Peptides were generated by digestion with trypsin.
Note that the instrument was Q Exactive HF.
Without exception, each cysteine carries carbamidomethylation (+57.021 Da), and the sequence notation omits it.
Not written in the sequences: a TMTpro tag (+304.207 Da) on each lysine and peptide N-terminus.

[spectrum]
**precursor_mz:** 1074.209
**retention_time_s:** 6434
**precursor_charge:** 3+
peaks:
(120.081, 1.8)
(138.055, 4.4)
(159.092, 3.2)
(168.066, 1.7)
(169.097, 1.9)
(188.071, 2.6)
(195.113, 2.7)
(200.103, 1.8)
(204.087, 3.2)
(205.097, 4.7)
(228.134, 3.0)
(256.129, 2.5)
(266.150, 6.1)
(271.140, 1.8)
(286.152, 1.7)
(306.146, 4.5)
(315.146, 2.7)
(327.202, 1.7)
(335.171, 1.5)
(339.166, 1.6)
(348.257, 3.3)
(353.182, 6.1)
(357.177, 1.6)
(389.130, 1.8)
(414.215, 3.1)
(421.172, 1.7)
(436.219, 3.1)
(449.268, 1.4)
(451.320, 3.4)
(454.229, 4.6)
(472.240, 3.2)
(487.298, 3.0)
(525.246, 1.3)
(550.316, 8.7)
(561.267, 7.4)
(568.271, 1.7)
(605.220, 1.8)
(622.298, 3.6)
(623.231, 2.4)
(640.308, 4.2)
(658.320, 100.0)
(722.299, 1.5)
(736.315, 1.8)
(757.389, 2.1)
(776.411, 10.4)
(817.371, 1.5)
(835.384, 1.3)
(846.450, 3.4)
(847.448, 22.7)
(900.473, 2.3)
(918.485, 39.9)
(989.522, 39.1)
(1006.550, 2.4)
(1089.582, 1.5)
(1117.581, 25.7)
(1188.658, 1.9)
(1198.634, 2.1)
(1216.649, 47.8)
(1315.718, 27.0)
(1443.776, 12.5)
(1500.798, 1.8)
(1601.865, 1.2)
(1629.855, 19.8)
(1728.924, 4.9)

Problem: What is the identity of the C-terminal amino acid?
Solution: Tryptophan, written W.

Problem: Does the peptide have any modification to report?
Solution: No, none.

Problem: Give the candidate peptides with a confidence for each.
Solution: GSTPEAAAQVVQWVSFADSDIVPPASTW, 0.99

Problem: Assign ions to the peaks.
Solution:
- y1, 205.10
- y2, 306.15
- y5, 561.27
- y6, 658.32
- y7, 757.39
- b2, 449.27
- b3, 550.32
- b5, 776.41
- b6, 847.45
- b7, 918.49
- b8, 989.52
- b9, 1117.58
- b10, 1216.65
- b11, 1315.72
- b12, 1443.78
- b13, 1629.86
- b14, 1728.92
- y6-18, 640.31
- b7-18, 900.47
- b10-18, 1198.63
- a9, 1089.58
- a10, 1188.66
- a13, 1601.87
- internal PA, 169.10
- internal PP, 195.11
- internal AQ, 200.10
- internal QV, 228.13
- internal PAS, 256.13
- internal PPA, 266.15
- internal AAQ, 271.14
- internal QW, 315.15
- internal QVV, 327.20
- internal PPAS, 353.18
- internal PAST, 357.18
- internal ADSD, 389.13
- internal VQW, 414.22
- internal SFAD, 421.17
- internal PPAST, 454.23
- internal PEAAAQ, 568.27
- imm F, 120.08
- imm W, 159.09

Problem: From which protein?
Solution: Elongation factor 1-gamma (Eef1g, Q68FR6), residues 86 to 113; number of other genes with the same peptide: 1.

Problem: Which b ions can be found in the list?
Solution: b2, b3, b5, b6, b7, b8, b9, b10, b11, b12, b13 and b14.

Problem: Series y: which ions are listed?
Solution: y1, y2, y5, y6 and y7.

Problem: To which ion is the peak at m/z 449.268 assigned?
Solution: The peak at m/z 449.268 is assigned to b2, which represents the first 2 residues (GS), charge 1+.